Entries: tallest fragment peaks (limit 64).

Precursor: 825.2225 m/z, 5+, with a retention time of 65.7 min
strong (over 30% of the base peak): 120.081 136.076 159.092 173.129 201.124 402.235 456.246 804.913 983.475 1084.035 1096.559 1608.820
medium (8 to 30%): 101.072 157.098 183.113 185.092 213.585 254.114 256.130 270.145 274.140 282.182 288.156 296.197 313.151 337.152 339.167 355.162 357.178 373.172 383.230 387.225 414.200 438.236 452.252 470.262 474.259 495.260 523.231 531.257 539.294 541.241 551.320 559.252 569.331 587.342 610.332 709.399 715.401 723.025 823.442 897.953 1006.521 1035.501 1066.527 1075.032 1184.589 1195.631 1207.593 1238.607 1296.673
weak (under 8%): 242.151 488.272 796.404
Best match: TVSSVLQSGFYSLSSLVTVPSSTWPSQTVIC[Carbamidomethyl]NVAHPASK (almost certain, 99%)
Mass error: -0.4 ppm
Backbone bonds with an ion: 19 of 38
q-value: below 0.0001
Measured neutral mass: 4121.076 Da
Residues the ladder does not order: T1-V2, S4-V5, S8-F10, Y11-V19, S21-T23, P25-Q27, P36-K39
Ion assignments:
173.129 → a2
1084.035 → y20++
402.235 → y4
804.913 → y15++
201.124 → b2
159.092 → immonium W
136.076 → immonium Y
1608.820 → y15
120.081 → immonium F
983.475 → y9
1096.559 → y10
456.246 → b5-H2O
559.252 → int PSSTW
569.331 → b6-H2O
610.332 → y6
539.294 → y5
357.178 → b4-H2O
897.953 → y16++
288.156 → b3
256.130 → int PAS
823.442 → y8
474.259 → b5
723.025 → y20+++
185.092 → int PS
587.342 → b6
387.225 → int SSVL
373.172 → int PSST
183.113 → b2-H2O
1238.607 → b12-H2O
1006.521 → b10
1296.673 → y12
1195.631 → y11
157.098 → int PS-CO
1035.501 → y19++
274.140 → int VSS
1075.032 → y20-H2O++
715.401 → b7
313.151 → int PSQ
101.072 → immonium Q
414.200 → int PSQT
709.399 → y7
242.151 → int LQ
796.404 → y15-NH3++

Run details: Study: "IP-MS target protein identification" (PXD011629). Antibody cross-linked to CNBr-activated Sepharose 4B, pull-down from membrane or nuclear extracts; target band excised from Coomassie-stained SDS-PAGE, in-gel digested; LC-MS/MS on Q Exactive or LTQ Orbitrap Velos. Sample details: material: SDS-PAGE gel band of immunoprecipitate; treatment: immunoprecipitation with monoclonal antibody; extract: antibody pull-down, in-gel digest. Digested with trypsin. The method of fragmentation was HCD.